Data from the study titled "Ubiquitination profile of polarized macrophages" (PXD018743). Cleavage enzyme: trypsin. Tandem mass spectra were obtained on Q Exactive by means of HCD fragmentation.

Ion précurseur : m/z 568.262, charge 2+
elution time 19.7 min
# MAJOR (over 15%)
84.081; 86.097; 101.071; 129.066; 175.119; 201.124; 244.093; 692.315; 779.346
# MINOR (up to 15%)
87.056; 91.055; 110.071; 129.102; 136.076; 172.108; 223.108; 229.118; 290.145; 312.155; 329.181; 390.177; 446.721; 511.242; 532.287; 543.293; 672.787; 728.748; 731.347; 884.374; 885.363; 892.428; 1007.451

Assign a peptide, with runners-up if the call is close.
GADLSC(+57.02)K(+114.04)DR
How sure: 99%

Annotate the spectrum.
{"86.097": "imm(L/I)", "101.071": "a2", "129.066": "b2", "175.119": "y1", "201.124": "internal-LS", "229.118": "internal-DL", "244.093": "b3", "290.145": "y2", "390.177": "y5++", "446.721": "y6++", "532.287": "y3", "692.315": "y4", "779.346": "y5", "892.428": "y6", "1007.451": "y7"}

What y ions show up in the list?
y1, y2, y3, y4, y5, y6 and y7.

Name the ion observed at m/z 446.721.
At m/z 446.721 the ion is y6++, which denotes the last 6 residues (LSCKDR), charge 2+.

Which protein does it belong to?
Serine/threonine-protein phosphatase 6 regulatory ankyrin repeat subunit C (Ankrd52, Q8BTI7), residues 196 to 204.

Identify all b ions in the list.
b2 and b3.